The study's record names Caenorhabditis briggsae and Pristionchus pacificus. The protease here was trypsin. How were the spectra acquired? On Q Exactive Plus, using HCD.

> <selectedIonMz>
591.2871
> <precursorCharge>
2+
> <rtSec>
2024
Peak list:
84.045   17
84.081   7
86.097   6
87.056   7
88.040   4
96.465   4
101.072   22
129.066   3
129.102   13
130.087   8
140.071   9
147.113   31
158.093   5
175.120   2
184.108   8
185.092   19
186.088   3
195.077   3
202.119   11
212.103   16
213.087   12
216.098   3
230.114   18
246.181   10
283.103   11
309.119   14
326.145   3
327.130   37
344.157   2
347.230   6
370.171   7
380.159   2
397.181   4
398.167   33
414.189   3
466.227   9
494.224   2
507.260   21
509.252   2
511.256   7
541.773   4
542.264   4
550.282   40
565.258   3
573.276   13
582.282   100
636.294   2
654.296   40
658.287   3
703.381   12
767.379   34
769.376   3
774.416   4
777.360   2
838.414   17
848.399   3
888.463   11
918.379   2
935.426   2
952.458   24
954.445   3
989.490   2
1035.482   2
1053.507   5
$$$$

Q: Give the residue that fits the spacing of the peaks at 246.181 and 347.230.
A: Spacing 101.049 -> threonine (T), residue mass 101.048.

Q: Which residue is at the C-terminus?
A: Lysine, symbol K.

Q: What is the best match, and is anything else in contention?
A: QTNALM(+15.99)C(+57.02)TVK (almost certain)

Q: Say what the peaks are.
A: imm(Q-NH3) = 84.045 | imm(K-NH3) = 84.081 | imm(L/I) = 86.097 | imm(N) = 87.056 | a1+ = 101.072 | y1-H2O+ = 129.102 | y1-NH3+ = 130.087 | y1+ = 147.113 | int. NA-CO = 158.093 | int. NA = 186.088 | a2+ = 202.119 | b2-H2O+ = 212.103 | b2-NH3+ = 213.087 | int. TN = 216.098 | b2+ = 230.114 | y2+ = 246.181 | b3-H2O+ = 326.145 | b3-NH3+ = 327.130 | b3+ = 344.157 | y3+ = 347.230 | b4-H2O+ = 397.181 | b4-NH3+ = 398.167 | y4+ = 507.260 | b5-NH3+ = 511.256 | p-H2O++ = 582.282 | y5+ = 654.296 | b6-NH3+ = 658.287 | y6-CH4SO+ = 703.381 | y6+ = 767.379 | y7-CH4SO+ = 774.416 | y7+ = 838.414 | y8-CH4SO+ = 888.463 | b8-H2O+ = 918.379 | y8-NH3+ = 935.426 | y8+ = 952.458 | y9+ = 1053.507